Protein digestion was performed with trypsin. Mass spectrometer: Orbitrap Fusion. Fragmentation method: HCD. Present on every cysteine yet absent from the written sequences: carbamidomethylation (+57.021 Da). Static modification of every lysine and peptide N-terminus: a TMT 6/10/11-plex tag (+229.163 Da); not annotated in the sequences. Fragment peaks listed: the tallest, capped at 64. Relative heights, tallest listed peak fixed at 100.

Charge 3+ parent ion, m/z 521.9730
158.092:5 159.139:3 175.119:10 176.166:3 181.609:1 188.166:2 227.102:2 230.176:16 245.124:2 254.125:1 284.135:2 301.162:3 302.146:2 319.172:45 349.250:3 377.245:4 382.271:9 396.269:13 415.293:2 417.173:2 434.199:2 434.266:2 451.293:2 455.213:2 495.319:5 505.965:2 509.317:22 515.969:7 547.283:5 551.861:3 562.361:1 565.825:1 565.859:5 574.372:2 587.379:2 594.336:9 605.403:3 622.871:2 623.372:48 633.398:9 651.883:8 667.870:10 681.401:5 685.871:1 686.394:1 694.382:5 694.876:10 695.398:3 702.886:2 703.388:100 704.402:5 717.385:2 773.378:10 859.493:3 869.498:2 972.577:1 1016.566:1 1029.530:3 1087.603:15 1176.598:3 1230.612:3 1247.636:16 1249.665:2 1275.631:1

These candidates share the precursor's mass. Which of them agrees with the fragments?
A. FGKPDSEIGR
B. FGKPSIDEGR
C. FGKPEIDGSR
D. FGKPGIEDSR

Result: C, FGKPEIDGSR. Ion types: b and y; matched: 8 for A, 8 for B, 15 for C and 9 for D.

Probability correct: 0.99
Peak assignments: 158.092 = y1-NH3; 175.119 = y1; 227.102 = int. PE; 245.124 = y2-NH3; 301.162 = y3-H2O; 302.146 = y3-NH3; 319.172 = y3; 349.250 = a1; 377.245 = b1; 396.269 = b3^2+; 415.293 = int. GK; 417.173 = y4-NH3; 434.199 = y4; 434.266 = b2; 455.213 = int. PEID; 509.317 = b5^2+; 515.969 = precursor-H2O^3+; 547.283 = y5; 565.825 = y8^2+; 565.859 = b6^2+; 594.336 = y9^2+; 623.372 = b7^2+; 651.883 = b8^2+; 686.394 = b9-H2O^2+; 695.398 = b9^2+; 773.378 = y7